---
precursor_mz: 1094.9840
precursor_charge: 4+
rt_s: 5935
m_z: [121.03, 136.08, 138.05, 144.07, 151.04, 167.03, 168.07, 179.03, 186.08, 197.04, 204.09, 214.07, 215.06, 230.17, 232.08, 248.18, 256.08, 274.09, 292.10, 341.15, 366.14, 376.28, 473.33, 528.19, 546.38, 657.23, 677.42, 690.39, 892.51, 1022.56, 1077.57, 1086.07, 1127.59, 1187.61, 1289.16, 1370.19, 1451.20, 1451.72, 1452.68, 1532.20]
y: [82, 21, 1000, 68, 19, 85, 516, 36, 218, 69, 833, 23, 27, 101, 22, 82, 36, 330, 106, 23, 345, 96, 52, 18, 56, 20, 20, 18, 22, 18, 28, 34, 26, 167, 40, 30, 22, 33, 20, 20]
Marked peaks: {"376.28": "y1", "546.38": "y3", "677.42": "y4", "892.51": "y6", "138.05": "HexNAc fragment oxonium", "144.07": "HexNAc fragment oxonium", "168.07": "HexNAc-2H2O oxonium", "186.08": "HexNAc-H2O oxonium", "204.09": "HexNAc oxonium", "274.09": "NeuAc-H2O oxonium", "292.10": "NeuAc oxonium", "366.14": "HexHexNAc oxonium", "528.19": "Hex2HexNAc oxonium", "657.23": "HexHexNAcNeuAc oxonium", "1086.07": "Y0^2", "1187.61": "Y1^2", "1289.16": "Y2^2", "1370.19": "Y3^2", "1451.20": "Y4^2", "136.08": "imm. Y", "230.17": "tag ion"}
Interpretation: [+229.1629]-SNYELN[+2204.7724]DTLSQMGIK[+229.1629] via the M+1 peak
ID confidence: high, 90%
Formula: C172[13C]8H293N27[15N]2O92S
Bond coverage: 4 of 14
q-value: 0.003
Measured neutral mass: 4375.907 Da (M+1 peak)
Order not fixed by the main ion series: S1-L9, S10-Q11, G13-I14

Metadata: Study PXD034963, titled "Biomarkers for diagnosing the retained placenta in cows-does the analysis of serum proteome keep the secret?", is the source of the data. Sample: Bos taurus. Serum proteins (35 µg) reduced with DTT, alkylated with iodoacetamide, acetone-precipitated, trypsin-digested, TMT sixplex labelled with pooled internal standard; nanoLC on C18 50 cm column, 120 min gradient, Q Exactive DDA. Experimental condition: material: serum; time: 12-24 h after calving; mixed groups: retained placenta and physiologic puerperium samples plus pooled internal standard. The enzyme used for digestion was trypsin. Which instrument? Q Exactive.